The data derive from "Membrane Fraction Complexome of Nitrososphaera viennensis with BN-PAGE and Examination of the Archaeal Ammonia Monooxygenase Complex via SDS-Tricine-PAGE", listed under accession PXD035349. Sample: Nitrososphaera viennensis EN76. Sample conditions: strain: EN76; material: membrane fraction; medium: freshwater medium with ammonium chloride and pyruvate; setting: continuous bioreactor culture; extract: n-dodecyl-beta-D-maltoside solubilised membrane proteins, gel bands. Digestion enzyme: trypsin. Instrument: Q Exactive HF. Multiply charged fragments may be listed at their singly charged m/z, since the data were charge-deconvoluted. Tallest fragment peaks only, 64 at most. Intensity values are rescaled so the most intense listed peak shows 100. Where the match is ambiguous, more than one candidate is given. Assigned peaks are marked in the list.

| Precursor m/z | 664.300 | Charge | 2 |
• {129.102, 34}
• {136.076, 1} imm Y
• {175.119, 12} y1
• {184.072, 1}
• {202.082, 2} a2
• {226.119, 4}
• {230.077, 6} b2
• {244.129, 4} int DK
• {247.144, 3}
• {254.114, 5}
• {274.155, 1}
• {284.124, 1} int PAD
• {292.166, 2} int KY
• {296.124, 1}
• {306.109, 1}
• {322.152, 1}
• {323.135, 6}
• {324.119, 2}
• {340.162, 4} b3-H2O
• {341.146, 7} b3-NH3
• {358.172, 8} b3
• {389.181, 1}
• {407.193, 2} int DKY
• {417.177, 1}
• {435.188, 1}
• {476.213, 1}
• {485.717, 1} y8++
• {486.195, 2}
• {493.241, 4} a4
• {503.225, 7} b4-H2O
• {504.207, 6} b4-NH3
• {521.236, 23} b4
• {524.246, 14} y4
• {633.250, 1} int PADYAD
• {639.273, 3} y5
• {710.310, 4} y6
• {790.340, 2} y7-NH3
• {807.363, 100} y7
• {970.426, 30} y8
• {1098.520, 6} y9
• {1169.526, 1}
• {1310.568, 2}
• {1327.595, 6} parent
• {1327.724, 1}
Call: NDKYPADYADR (0.99)
Chemical formula: C57H82N16O21 | Bond coverage: 7 of 10 | Protein: Uncharacterized protein (NVIE_016740, A0A060HS03) | Residues: 1055-1065 | Neutral mass: 1326.585 Da | Stretches of unproven order: N1-D2, Y8-D10